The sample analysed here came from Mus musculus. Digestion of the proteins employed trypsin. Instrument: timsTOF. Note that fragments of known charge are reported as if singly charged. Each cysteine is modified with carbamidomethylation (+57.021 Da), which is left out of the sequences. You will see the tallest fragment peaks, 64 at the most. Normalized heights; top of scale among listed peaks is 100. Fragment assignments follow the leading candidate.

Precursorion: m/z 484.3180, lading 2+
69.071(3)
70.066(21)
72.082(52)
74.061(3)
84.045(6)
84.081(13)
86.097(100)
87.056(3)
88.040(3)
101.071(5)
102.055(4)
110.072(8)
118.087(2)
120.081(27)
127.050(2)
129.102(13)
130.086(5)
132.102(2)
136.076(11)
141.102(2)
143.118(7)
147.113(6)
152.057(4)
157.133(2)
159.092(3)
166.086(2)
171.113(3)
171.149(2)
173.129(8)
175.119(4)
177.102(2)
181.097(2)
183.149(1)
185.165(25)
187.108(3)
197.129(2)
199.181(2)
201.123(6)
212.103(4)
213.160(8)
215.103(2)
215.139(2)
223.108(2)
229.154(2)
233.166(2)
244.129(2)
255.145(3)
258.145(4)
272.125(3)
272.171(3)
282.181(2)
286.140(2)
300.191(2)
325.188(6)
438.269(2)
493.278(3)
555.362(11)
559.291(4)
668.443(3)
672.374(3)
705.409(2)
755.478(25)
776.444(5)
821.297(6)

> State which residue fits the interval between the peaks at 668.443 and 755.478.
For a gap of 87.035, the match is serine (S), with residue mass 87.032.

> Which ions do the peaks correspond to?
175.119 y1
272.171 y2
555.362 y5
668.443 y6
755.478 y7
213.160 b2
300.191 b3
255.145 y2-17
282.181 b3-18
185.165 a2
143.118 int. LG-28
171.113 int. LG
173.129 int. IS-28
201.123 int. IS
258.145 int. SLG
70.066 imm. P
72.082 imm. V
86.097 imm. L/I

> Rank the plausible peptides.
VISLGLLPR 99%

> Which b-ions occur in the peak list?
b2 and b3.

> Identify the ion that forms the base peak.
mz=86.097; ion=imm. L/I; description=the immonium ion of leucine or isoleucine

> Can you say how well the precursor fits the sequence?
A theoretical m/z of 484.3186 puts the error at -1.2 ppm.

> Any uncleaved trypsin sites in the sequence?
It has none.